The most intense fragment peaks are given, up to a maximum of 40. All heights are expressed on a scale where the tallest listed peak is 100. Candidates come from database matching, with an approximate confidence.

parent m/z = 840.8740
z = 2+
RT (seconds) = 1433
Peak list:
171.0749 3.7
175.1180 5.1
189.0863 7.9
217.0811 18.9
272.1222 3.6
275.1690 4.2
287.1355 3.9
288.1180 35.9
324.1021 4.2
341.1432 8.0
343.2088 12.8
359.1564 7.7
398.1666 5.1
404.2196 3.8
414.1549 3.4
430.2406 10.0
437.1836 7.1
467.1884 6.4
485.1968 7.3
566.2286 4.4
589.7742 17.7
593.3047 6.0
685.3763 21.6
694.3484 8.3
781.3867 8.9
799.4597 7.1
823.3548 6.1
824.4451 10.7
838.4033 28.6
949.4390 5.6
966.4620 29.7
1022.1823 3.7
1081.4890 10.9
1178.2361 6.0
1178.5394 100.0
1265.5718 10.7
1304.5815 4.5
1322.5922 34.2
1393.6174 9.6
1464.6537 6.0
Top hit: SEAAGSPDQGSTYSPAR (firm)
Mods: none | Elemental formula: C68H105N21O29 | Calculated monoisotopic mass: 1679.7387 Da | Error: -3.1 ppm | Share of listed intensity explained: 81% | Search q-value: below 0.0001 | Source protein: Chloride channel CLIC-like protein 1 (CLCC1, Q96S66) | Location: 519-535
Annotated peaks: 175.12 (y1); 189.09 (a2); 217.08 (b2); 272.12 (internal EAA); 287.14 (internal AAGS); 288.12 (b3); 341.14 (b4-H2O); 343.21 (y3); 359.16 (b4); 398.17 (b5-H2O); 430.24 (y4); 485.20 (b6-H2O); 589.77 (y11^2); 593.30 (y5); 694.35 (y6); 781.39 (y7); 838.40 (y8); 949.44 (y9-NH3); 966.46 (y9); 1081.49 (y10); 1178.54 (y11); 1265.57 (y12); 1304.58 (y13-H2O); 1322.59 (y13); 1393.62 (y14); 1464.65 (y15)

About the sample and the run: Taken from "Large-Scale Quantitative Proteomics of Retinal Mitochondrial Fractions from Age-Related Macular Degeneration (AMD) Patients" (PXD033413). Taxon: Homo sapiens. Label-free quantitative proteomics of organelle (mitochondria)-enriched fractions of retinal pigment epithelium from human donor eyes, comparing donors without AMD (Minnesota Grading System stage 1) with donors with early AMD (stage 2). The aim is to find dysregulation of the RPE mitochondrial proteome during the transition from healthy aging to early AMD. Recorded for this sample: material: retinal pigment epithelium, organelle-enriched fraction; clinical group: no AMD (Minnesota Grading System stage 1). The protein sample was treated with trypsin for digestion. Data were collected on Orbitrap Fusion Lumos.